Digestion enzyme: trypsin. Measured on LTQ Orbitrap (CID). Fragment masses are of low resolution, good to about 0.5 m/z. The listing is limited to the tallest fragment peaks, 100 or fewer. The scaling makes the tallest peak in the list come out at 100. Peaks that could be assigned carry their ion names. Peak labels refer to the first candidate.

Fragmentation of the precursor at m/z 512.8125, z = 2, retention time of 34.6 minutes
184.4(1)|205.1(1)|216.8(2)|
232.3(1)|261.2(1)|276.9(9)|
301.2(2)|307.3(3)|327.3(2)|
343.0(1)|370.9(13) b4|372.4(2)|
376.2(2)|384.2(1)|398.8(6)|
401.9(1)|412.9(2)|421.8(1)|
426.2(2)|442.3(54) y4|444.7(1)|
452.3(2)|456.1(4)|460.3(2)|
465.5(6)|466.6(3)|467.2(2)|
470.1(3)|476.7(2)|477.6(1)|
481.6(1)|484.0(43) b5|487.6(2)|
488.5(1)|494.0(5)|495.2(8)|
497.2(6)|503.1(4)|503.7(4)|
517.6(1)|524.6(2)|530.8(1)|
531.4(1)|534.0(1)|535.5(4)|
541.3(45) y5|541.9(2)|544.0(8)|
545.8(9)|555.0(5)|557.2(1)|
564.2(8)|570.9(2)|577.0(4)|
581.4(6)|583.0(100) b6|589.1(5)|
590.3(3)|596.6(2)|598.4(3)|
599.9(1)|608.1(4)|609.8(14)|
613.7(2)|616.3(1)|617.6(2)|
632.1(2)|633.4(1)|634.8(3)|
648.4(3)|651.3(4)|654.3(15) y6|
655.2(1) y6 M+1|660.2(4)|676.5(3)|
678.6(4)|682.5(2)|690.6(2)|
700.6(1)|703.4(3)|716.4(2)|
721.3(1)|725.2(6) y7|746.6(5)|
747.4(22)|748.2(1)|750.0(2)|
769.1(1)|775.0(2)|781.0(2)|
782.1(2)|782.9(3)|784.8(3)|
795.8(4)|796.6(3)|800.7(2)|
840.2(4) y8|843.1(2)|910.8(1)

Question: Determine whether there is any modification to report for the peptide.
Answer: No modification to report.

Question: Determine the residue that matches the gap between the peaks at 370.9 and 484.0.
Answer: A gap of 113.1 fits leucine or isoleucine (L/I), residue mass 113.1.

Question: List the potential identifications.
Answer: ALDALVPIGR
Confidence in the match: almost certain, 98%